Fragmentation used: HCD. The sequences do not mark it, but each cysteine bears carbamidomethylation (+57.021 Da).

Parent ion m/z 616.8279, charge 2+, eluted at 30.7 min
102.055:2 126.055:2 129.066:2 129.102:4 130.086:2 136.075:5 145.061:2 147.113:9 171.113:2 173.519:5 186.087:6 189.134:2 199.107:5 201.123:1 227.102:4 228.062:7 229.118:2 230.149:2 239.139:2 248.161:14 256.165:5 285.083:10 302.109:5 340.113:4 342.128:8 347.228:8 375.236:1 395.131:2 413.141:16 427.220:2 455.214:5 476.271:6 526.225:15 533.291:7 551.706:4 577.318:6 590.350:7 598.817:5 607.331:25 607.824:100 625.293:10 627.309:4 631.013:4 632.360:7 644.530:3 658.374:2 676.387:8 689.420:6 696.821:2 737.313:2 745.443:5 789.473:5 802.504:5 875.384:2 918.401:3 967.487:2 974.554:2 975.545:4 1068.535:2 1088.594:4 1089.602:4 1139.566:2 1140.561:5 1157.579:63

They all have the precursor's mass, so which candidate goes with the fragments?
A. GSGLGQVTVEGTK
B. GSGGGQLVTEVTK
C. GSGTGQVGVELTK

Candidate B. b and y ions matched in the spectrum: 5 for A, 10 for B and 5 for C.

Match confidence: very high
What each peak is: 102.055 (immonium E); 129.102 (y1-H2O); 130.086 (y1-NH3); 145.061 (b2); 147.113 (y1); 230.149 (y2-H2O); 248.161 (y2); 347.228 (y3); 476.271 (y4); 577.318 (y5); 607.824 (precursor-H2O²⁺); 658.374 (y6-H2O); 676.387 (y6); 789.473 (y7); 967.487 (b11-H2O); 974.554 (y9); 1068.535 (b12-H2O); 1088.594 (y11); 1089.602 (y11 isotope)